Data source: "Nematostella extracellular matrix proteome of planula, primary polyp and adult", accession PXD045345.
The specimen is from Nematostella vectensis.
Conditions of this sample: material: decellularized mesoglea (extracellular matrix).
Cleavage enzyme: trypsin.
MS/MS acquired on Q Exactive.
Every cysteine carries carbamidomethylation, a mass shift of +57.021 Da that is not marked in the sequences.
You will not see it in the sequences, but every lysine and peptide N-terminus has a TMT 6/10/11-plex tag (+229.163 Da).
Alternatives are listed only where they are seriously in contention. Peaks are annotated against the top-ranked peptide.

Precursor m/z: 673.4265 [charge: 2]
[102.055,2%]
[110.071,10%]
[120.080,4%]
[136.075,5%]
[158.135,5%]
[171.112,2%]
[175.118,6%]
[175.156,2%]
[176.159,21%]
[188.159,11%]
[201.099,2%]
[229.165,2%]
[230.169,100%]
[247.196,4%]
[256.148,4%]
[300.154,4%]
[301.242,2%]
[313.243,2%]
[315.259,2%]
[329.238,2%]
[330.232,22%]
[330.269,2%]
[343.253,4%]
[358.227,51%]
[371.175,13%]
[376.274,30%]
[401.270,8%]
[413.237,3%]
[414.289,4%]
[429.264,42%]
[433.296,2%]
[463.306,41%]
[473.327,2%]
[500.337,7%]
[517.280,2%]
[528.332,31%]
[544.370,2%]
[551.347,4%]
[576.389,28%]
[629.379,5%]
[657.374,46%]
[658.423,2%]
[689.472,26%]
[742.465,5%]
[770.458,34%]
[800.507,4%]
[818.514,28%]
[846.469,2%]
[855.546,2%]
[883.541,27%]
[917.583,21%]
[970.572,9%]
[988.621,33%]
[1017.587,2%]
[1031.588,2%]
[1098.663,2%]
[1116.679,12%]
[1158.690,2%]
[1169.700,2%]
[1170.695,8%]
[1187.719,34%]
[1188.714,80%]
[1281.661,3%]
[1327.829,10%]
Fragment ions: 230.169 -> cleaved tag, 358.227 -> b1+, 657.374 -> b4+, 429.264 -> b2+, 463.306 -> y2+, 770.458 -> b5+, 988.621 -> y7+, 528.332 -> b3+, 376.274 -> y1+, 576.389 -> y3+, 818.514 -> y5+, 883.541 -> b6+, 689.472 -> y4+, 330.232 -> a1+, 917.583 -> y6+, 970.572 -> b7+, 401.270 -> a2+, 500.337 -> a3+, 629.379 -> a4+, 742.465 -> a5+, 300.154 -> int AVE, 800.507 -> y5-H2O+, 413.237 -> int AVEL, 171.112 -> int AV, 855.546 -> a6+, 102.055 -> imm(E)
Peptide matches: {"QAVELLSK": 0.99}
Chemical formula: C55[13C]8H110N12[15N]2O17 | Calculated monoisotopic mass: 1344.8382 Da | Mass error: +0.1 ppm | Intensity explained: 69% | Observed mass: 1344.838 Da | Stretches of unproven order: none